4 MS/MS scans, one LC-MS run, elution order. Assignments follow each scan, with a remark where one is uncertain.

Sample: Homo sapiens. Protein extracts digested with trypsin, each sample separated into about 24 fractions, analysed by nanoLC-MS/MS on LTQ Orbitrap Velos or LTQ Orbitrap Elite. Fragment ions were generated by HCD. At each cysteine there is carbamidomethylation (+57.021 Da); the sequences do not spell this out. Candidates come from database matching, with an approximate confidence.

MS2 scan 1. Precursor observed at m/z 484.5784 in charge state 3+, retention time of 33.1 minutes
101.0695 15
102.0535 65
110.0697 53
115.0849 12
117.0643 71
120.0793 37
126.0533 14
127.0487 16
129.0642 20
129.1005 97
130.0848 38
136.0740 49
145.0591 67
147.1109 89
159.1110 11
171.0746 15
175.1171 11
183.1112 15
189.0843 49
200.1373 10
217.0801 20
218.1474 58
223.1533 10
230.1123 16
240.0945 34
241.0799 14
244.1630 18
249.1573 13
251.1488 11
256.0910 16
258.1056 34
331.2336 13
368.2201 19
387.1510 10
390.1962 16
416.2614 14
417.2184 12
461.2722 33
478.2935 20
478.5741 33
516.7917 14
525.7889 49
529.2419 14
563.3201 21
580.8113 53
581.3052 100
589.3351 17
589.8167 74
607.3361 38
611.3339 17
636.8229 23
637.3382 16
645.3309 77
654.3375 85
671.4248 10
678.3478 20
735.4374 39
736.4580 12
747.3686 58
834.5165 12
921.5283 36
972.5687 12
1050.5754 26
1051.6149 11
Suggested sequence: [+43.0058]-TEQEWKEFLAK 99%
Chemical formula: C66H98N16O21 | Bond coverage: 10 of 10 | Neutral mass: 1450.713 Da | Order not shown by the fragments: none
Interpreted peaks: 101.07 -> Q immonium, 102.05 -> E immonium, 117.06 -> a1, 120.08 -> F immonium, 129.10 -> y1-H2O, 130.08 -> y1-NH3, 145.06 -> b1, 147.11 -> y1, 200.14 -> y2-H2O, 218.15 -> y2, 230.11 -> int(EQ-CO), 256.09 -> b2-H2O, 258.11 -> int(EQ), 331.23 -> y3, 368.22 -> y6^2, 387.15 -> int(EQE), 461.27 -> y7^2, 478.29 -> y4, 478.57 -> precursor-H2O^3, 525.79 -> y8^2, 580.81 -> y9-H2O^2, 581.31 -> y9-NH3^2, 589.34 -> y5-H2O, 589.82 -> y9^2, 607.34 -> y5, 645.33 -> y10-H2O^2, 654.34 -> y10^2, 735.44 -> y6, 921.53 -> y7, 1050.58 -> y8

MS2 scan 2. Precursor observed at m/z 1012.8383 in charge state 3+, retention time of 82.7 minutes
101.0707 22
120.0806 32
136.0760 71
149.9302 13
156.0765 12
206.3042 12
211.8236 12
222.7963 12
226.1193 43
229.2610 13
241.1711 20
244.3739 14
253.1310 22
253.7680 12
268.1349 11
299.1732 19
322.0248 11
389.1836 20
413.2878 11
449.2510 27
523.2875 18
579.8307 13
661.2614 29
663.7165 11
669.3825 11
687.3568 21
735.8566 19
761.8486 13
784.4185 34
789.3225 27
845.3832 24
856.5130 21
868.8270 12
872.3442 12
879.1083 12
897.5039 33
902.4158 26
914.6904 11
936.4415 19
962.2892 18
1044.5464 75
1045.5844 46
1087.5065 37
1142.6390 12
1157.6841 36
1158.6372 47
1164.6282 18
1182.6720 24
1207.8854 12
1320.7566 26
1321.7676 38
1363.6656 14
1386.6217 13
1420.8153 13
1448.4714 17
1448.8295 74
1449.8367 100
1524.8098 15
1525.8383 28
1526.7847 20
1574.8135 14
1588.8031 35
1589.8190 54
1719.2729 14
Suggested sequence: GRDNIIDLFLYQPQYLNAIQTM[+15.9949]CPH 50%
Neutral mass: 3035.493 Da
Interpreted peaks: 101.07 -> Q immonium, 120.08 -> F immonium, 136.08 -> Y immonium, 156.08 -> y1, 253.13 -> y2, 449.25 -> b8^2, 1044.55 -> b9

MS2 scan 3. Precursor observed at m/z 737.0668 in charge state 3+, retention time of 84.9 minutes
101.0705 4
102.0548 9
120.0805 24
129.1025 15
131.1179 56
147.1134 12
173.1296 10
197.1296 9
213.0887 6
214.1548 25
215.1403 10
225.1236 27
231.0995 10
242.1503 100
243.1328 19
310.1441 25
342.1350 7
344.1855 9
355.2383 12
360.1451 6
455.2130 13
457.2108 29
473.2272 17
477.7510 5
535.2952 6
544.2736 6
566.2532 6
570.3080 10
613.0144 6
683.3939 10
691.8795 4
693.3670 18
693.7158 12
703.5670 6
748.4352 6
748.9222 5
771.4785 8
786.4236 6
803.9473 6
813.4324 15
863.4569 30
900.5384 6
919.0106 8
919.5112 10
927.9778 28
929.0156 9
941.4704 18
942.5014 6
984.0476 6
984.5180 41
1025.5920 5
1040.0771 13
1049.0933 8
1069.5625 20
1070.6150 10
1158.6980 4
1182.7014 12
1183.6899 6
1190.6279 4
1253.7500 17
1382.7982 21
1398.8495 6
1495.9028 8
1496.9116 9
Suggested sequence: LQLNQETEAIKEELLYFK 90%
Chemical formula: C101H161N23O32 | Bond coverage: 5 of 17 | Neutral mass: 2208.179 Da | Order not shown by the fragments: L1-Q2, N4-T7, E8-I10, K11-F17
Interpreted peaks: 101.07 -> Q immonium, 102.05 -> E immonium, 120.08 -> F immonium, 129.10 -> y1-H2O, 147.11 -> y1, 214.15 -> a2, 225.12 -> b2-NH3, 242.15 -> b2, 355.24 -> b3, 535.30 -> y8^2, 691.88 -> y11^2, 927.98 -> y15^2, 984.52 -> y16^2

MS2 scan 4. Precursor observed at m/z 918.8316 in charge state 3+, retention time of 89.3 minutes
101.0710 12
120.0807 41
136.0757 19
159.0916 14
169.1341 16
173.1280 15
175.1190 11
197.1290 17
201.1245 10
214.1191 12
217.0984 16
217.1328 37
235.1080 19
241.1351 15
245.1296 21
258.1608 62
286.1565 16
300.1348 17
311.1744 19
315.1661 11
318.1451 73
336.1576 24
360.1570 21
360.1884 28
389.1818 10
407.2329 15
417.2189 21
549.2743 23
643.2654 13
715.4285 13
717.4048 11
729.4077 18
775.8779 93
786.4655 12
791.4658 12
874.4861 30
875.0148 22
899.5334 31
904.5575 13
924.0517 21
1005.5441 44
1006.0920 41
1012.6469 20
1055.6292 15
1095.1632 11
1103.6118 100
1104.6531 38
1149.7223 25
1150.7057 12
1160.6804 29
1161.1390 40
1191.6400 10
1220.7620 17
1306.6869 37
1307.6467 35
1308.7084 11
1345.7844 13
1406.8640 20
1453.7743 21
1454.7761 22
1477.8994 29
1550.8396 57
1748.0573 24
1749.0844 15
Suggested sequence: FSTVNPVYVGNVAWAHILALRALQD 90%
Chemical formula: C128H196N34O34 | Bond coverage: 6 of 24 | Neutral mass: 2753.473 Da | Order not shown by the fragments: F1-S2, V4-N5, P6-V7, Y8-V9, G10-I17, L18-D25
Interpreted peaks: 101.07 -> Q immonium, 120.08 -> F immonium, 136.08 -> Y immonium, 159.09 -> W immonium, 217.10 -> b2-H2O, 235.11 -> b2, 311.17 -> int(VNP), 315.17 -> int(TVN), 318.15 -> b3-H2O, 336.16 -> b3, 417.22 -> b4-H2O, 549.27 -> b5, 874.49 -> y16^2, 899.53 -> y8, 1005.54 -> y18^2, 1103.61 -> y20^2